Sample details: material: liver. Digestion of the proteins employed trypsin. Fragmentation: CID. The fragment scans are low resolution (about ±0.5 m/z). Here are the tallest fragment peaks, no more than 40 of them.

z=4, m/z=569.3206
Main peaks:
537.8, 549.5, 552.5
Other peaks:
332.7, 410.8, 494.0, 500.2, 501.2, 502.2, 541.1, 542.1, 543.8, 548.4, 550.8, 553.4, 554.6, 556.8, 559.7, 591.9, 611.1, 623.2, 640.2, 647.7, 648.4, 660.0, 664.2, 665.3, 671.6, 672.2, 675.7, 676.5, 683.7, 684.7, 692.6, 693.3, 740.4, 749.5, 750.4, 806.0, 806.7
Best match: [+57.0215]-SHGVLGLYRGLSSLLYGSIPK (tentative, 50%); SH[+57.0215]GVLGLYRGLSSLLYGSIPK (doubtful, 10%); none of these (tentative, 40%)
The peaks do not settle the modification site.
Measured neutral mass: 2273.253 Da
Annotation, assuming the first: [(501.2, "y5"), (502.2, "y5 13C"), (537.8, "b15³⁺"), (549.5, "b10²⁺"), (664.2, "y6"), (740.4, "b14-H2O²⁺"), (749.5, "b14²⁺"), (806.0, "b15²⁺")]